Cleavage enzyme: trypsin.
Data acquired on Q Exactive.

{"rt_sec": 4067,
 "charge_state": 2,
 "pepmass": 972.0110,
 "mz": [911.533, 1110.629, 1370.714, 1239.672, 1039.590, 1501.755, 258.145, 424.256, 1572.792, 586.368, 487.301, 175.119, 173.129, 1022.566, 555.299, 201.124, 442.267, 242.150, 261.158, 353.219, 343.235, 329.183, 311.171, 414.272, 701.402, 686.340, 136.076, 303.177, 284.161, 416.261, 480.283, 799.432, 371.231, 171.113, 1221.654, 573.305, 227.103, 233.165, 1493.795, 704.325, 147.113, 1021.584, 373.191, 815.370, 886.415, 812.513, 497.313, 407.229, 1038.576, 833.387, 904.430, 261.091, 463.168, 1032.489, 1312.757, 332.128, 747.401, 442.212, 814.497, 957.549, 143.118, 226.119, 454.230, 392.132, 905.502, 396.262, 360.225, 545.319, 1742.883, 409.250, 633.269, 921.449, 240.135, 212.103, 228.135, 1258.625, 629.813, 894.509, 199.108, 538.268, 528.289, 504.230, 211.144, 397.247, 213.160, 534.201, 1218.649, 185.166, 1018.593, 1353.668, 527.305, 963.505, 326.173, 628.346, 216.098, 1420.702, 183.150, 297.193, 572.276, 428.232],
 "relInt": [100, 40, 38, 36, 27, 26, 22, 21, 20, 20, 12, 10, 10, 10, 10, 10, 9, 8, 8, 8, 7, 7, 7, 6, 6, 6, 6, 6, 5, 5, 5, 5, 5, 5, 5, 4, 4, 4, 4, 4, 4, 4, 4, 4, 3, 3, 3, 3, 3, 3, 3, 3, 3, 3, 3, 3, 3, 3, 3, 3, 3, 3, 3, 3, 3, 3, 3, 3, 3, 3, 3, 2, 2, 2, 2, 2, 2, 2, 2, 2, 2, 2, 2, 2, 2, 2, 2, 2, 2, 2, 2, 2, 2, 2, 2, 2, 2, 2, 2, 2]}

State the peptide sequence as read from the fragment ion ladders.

The 2+ precursor ion, m/z 972.0110, has neutral mass 1942.007 Da.

y series, reading in from the C-terminus, initial value water plus a proton (19.018):
y1 175.119: +156.101 = R
y2 303.177: +128.058 = Q
y3 416.261: +113.084 = L/I
y4 487.301: +71.040 = A
y5 586.368: +99.067 = V
y6 701.402: +115.034 = D
y8 911.533: +210.131 = a gap (could be L/I + P, in either order)
y9 1039.590: +128.057 = Q
y10 1110.629: +71.039 = A
y11 1239.672: +129.043 = E
y12 1370.714: +131.042 = M
y13 1501.755: +131.041 = M
y14 1572.792: +71.037 = A
y16 1742.883: +170.091 = a gap (could be A + V, or G + L/I, in either order)
The last y ion falls 200.13 short of MH+, which corresponds to a gap (could be L/I + S, or T + V, in either order)

The b series is read from the N-terminus and starts from a proton (1.007):
b2 201.124: +200.117 = a gap (could be L/I + S, or T + V, in either order)
b3 258.145: +57.021 = G
b4 371.231: +113.086 = L/I
b5 442.267: +71.036 = A
b6 573.305: +131.038 = M
b8 833.387: +260.082 = a gap (could be E + M, in either order)
b9 904.430: +71.043 = A
b10 1032.489: +128.059 = Q

Partial sequence: [200.117 Da]GLAMMEAQ[210.131 Da]DVALQR. L = Leu or Ile.

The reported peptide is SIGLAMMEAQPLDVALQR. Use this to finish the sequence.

200.117 Da is SI, whose residues add up to 200.116.
210.131 Da is PL, whose residues add up to 210.137.
Its calculated mass is 1942.002 Da, and the precursor gives 1942.007.

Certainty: 99%
Marked peaks: y8 = 911.533, y10 = 1110.629, y12 = 1370.714, y11 = 1239.672, y9 = 1039.590, y13 = 1501.755, b3 = 258.145, b5-H2O = 424.256, y14 = 1572.792, y5 = 586.368, y4 = 487.301, y1 = 175.119, a2 = 173.129, y9-NH3 = 1022.566, b6-H2O = 555.299, b2 = 201.124, b5 = 442.267, int(LQ) = 242.150, b4-H2O = 353.219, a4 = 343.235, a5 = 414.272, y6 = 701.402, b7-H2O = 686.340, y2 = 303.177, y3 = 416.261, b4 = 371.231, int(IG) = 171.113, y11-H2O = 1221.654, b6 = 573.305, y9-H2O = 1021.584, int(GLAM) = 373.191, b9-H2O = 886.415, b8 = 833.387, b9 = 904.430, int(ME) = 261.091, int(AMME) = 463.168, b10 = 1032.489, int(MEA) = 332.128, int(IG-CO) = 143.118, int(QP) = 226.119, int(QPLD) = 454.230, int(MME) = 392.132, a6 = 545.319, y16 = 1742.883, b3-H2O = 240.135, y8-NH3 = 894.509, int(PL) = 211.144, precursor-NH3 2+ = 963.505, int(PLD) = 326.173, int(PL-CO) = 183.150